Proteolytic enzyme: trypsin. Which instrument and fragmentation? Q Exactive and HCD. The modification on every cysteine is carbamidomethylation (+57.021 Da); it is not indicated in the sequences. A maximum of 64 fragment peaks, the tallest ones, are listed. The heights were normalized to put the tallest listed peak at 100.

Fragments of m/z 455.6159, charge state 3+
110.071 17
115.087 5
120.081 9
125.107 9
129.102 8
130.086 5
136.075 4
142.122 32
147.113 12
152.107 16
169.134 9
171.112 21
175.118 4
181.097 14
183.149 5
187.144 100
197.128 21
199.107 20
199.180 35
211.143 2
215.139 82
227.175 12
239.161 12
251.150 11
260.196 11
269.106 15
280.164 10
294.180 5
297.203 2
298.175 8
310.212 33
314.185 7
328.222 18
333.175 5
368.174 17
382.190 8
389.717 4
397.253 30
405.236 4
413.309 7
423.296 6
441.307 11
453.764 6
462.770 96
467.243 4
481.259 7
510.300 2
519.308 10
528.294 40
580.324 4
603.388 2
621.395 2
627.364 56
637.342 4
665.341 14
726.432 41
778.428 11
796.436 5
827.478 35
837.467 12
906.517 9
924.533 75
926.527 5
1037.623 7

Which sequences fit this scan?
LTLLPTVVMHLK (confidence 0.99)

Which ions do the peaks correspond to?
m/z 187.144: a2
m/z 462.770: y8^2
m/z 215.139: b2
m/z 924.533: y8
m/z 627.364: y5
m/z 726.432: y6
m/z 528.294: y4
m/z 827.478: y7
m/z 199.180: internal LL-CO
m/z 310.212: b3-H2O
m/z 397.253: y3
m/z 171.112: internal PT-CO
m/z 197.128: b2-H2O
m/z 199.107: internal PT
m/z 328.222: b3
m/z 368.174: internal VMH
m/z 110.071: H immonium
m/z 269.106: internal MH
m/z 665.341: internal PTVVMH
m/z 181.097: internal PT-H2O
m/z 227.175: internal LL
m/z 147.113: y1
m/z 251.150: internal HL
m/z 441.307: b4
m/z 260.196: y2
m/z 280.164: internal PTV-H2O
m/z 519.308: y9^2
m/z 906.517: y8-H2O
m/z 129.102: y1-H2O
m/z 382.190: internal MHL
m/z 298.175: internal PTV
m/z 481.259: internal VMHL
m/z 413.309: a4
m/z 1037.623: y9
m/z 314.185: y5^2
m/z 423.296: b4-H2O
m/z 453.764: y8-H2O^2
m/z 130.086: y1-NH3
m/z 183.149: internal LP-CO
m/z 405.236: y7-H2O^2
m/z 467.243: internal VVMH
m/z 621.395: b6-H2O
m/z 211.143: internal LP

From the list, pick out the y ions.
y1, y2, y3, y4, y5, y6, y7, y8 and y9.